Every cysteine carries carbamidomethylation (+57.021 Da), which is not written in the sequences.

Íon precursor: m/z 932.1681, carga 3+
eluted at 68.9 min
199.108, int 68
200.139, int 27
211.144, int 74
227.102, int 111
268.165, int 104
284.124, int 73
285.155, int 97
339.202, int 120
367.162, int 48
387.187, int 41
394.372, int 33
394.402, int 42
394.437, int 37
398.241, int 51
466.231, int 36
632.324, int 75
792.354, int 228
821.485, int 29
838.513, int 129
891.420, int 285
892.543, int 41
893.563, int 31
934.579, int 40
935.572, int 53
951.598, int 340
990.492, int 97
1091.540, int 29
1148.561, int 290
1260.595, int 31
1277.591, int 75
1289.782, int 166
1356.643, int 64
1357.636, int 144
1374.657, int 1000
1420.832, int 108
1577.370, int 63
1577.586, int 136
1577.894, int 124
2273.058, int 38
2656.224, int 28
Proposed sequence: AKLQIGNILPIGAMPEGTVVCNLEEK
Match confidence: good
Calculated monoisotopic mass: 2793.4769 Da | Mass error: +2.0 ppm | Matched intensity: 84% | Cleavages seen: 12 of 25 | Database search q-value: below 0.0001 | Protein: Large ribosomal subunit protein uL2 (G4LY29) | Location: 94-119 | Species: Schistosoma mansoni | Measured neutral mass: 2793.482 Da
Interpreted peaks:
632.32	y5
792.35	y6
891.42	y7
990.49	y8
1091.54	y9
1148.56	y10
1277.59	y11
1374.66	y12
200.14	b2
838.51	b8
951.60	b9
1289.78	b13
1420.83	b14
387.19	y3-18
1356.64	y12-18
1357.64	y12-17
821.49	b8-17
934.58	b9-17
199.11	internal PE-28
211.14	internal LP
227.10	internal PE
268.17	internal PIG
284.12	internal PEG
285.16	internal IGN
339.20	internal PIGA
398.24	internal IGNI

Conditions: The biological source of the sample is Schistosoma mansoni. Sample details: material: esophageal fragment; time: adult, 45 days after mouse infection. For digestion, trypsin was used.